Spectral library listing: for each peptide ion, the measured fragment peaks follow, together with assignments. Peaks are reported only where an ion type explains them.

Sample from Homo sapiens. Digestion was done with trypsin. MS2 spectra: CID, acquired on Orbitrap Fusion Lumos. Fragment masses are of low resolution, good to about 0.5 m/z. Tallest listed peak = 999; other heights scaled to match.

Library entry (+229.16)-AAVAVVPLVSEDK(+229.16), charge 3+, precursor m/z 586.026
370.7  95 = b6++
376.3  165 = y1
419.3  98 = b7++
475.9  194 = b8++
491.4  437 = y2
492.3  31 = y2 13C
499.9  93 = y7-H2O++
508.9  647 = y7++
525.5  999 = b9++
542.4  65 = b4
558.5  51 = y8++
569.0  303 = b10++
620.4  180 = y3
621.3  20 = y3 13C
624.5  191 = b11-H2O++ or b5-NH3
633.6  59 = b11++
641.5  224 = b5
689.5  58 = y4-H2O
690.9  54 = b12++
707.5  352 = y4
708.4  37 = y4 13C
740.6  640 = b6
741.5  89 = b6 13C
806.5  56 = y5
919.6  37 = y6
950.7  57 = b8
1016.7  101 = y7
1017.6  19 = y7 13C
Conf.: near certain

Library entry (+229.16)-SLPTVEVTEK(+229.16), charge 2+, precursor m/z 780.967
289.3  75 = a1
317.2  192 = b1
376.3  200 = y1
402.3  183 = a2
412.3  48 = b2-H2O
430.3  339 = b2
505.4  77 = y2
606.4  167 = y3
628.4  61 = b4
699.5  50 = a5
705.5  158 = y4
727.5  141 = b5
772.1  347 = p-H2O++
834.6  159 = y5
856.6  163 = b6
933.6  74 = y6
955.6  67 = b7
1034.7  50 = y7
1056.7  81 = b8
1113.7  53 = y8-H2O
1131.7  999 = y8
1185.7  154 = b9
1244.9  96 = y9
Conf.: near certain

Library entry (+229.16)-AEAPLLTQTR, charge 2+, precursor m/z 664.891
259.3  50 = y2-NH3
273.2  102 = a1
301.3  231 = b1
402.3  178 = a2
404.2  48 = y3
430.3  811 = b2
473.4  139 = a3
488.3  65 = y4-NH3
501.4  596 = b3
505.3  120 = y4
598.3  51 = b4
601.4  47 = y5-NH3
618.4  103 = y5
656.0  482 = p-H2O++
683.6  45 = a5
711.5  552 = b5
796.6  69 = a6
824.7  561 = b6
828.6  999 = y7
881.7  74 = y8-H2O
899.6  843 = y8
900.7  39 = y8 13C
907.7  100 = b7-H2O
925.6  215 = b7
1028.7  472 = y9
1035.7  70 = b8-H2O
1053.7  153 = b8
1136.8  40 = b9-H2O
1154.8  143 = b9
Conf.: near certain

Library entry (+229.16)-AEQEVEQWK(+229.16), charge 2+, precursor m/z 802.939
273.3  92 = a1
301.3  189 = b1
376.3  579 = y1
402.4  145 = a2
430.3  524 = b2
530.4  87 = a3
558.4  335 = b3
562.5  758 = y2
659.4  200 = a4
672.5  105 = y3-H2O
673.5  203 = y3-NH3
687.5  999 = b4
688.5  85 = b4 13C
690.5  777 = y3
758.5  97 = a5
786.5  607 = b5
794.4  945 = p-H2O++
819.5  663 = y4
820.5  34 = y4 13C
915.6  996 = b6
916.5  78 = b6 13C
918.7  757 = y5
1015.6  80 = a7
1029.7  119 = y6-H2O
1043.7  858 = b7
1044.6  57 = b7 13C
1047.7  384 = y6
1157.7  89 = y7-H2O
1158.7  182 = y7-NH3
1175.8  570 = y7
1201.7  119 = a8
1229.7  477 = b8
1230.6  48 = b8 13C
1286.8  83 = y8-H2O
1304.8  501 = y8
Conf.: near certain